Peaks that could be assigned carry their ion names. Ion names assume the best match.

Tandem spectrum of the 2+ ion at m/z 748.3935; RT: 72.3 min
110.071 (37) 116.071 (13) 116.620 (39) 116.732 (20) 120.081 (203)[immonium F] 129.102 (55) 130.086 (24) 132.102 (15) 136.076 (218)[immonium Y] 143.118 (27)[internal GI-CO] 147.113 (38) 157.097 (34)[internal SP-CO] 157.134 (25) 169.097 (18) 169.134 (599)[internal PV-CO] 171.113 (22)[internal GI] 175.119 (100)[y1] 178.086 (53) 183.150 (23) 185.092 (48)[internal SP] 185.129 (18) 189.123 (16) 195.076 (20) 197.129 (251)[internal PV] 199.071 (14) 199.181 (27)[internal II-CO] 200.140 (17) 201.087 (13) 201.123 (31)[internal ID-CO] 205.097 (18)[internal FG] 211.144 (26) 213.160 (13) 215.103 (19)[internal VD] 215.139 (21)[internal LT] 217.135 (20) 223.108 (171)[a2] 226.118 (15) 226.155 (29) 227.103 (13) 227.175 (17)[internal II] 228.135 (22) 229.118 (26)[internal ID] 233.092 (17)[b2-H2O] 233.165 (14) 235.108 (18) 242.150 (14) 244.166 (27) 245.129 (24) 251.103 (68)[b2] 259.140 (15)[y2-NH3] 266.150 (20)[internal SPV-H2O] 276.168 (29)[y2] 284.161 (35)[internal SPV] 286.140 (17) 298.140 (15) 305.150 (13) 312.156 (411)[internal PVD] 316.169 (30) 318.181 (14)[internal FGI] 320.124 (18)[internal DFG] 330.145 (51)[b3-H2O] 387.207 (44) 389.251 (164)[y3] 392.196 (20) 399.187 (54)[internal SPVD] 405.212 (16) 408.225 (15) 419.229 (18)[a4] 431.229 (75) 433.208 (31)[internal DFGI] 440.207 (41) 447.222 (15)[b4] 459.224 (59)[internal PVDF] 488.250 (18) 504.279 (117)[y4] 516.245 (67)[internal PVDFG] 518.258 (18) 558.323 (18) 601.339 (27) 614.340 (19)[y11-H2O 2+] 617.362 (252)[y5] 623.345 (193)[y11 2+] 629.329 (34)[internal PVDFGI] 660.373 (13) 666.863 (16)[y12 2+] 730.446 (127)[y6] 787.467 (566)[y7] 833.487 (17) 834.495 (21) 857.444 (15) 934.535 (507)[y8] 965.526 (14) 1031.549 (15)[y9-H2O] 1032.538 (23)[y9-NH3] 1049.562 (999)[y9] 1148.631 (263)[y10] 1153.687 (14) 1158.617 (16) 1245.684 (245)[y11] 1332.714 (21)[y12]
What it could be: {"YSPVDFGIIDLTR": "almost certain, 99%"}
Modified residues: none | Chemical formula: C69H106N16O21 | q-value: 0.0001 | Source protein: Protein-glutamate O-methyltransferase (GQ588_07655, A0A857DIG7) | Position in protein: 258-270 | Measured neutral mass: 1494.772 Da | Order not shown by the fragments: none

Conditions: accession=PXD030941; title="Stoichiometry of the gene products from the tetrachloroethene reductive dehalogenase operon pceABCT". This one is from Dehalobacter restrictus. Digestion of the proteins employed trypsin. The fragmentation method was HCD, and the measurements were made on Orbitrap Exploris 480.